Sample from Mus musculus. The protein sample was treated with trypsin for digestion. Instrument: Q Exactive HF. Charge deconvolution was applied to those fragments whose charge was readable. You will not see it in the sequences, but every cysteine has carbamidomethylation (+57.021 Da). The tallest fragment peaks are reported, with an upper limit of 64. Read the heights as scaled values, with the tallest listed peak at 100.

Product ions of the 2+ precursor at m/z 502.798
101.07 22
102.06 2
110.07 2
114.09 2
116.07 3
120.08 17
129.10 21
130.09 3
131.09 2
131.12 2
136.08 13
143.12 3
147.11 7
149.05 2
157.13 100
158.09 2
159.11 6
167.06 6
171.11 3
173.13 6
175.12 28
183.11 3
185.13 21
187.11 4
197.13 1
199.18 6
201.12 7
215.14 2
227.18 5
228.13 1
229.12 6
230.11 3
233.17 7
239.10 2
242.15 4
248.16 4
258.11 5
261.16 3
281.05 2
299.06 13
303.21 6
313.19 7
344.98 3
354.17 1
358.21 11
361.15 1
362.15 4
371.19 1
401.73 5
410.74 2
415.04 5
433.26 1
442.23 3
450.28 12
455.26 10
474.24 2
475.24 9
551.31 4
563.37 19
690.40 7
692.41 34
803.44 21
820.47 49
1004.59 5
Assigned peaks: y1 +K = 147.11 | y3 +RF = 450.28 | y4 +L = 563.37 | y5 +E = 692.41 | y6 +Q = 820.47 | y6^2 = 410.74 | b2 +AI = 185.13 | b3 +Q = 313.19 | b4 +E = 442.23 | y1-H2O = 129.10 | y1-NH3 = 130.09 | y3-NH3 = 433.26 | y6-NH3 = 803.44 | y6-H2O^2 = 401.73 | a2 = 157.13 | parent = 1004.59 | int. QE-CO = 230.11 | int. IQ = 242.15 | int. QE = 258.11 | int. IQE = 371.19 | Imm-Q = 101.07 | Imm-E = 102.06 | Imm-F = 120.08
Sequence: AIQELRFK (uncertain, 40%) / AIQERLFK (outside chance, 35%)
The peaks leave doubt about the order of one residue pair.
Measured neutral mass: 1003.581 Da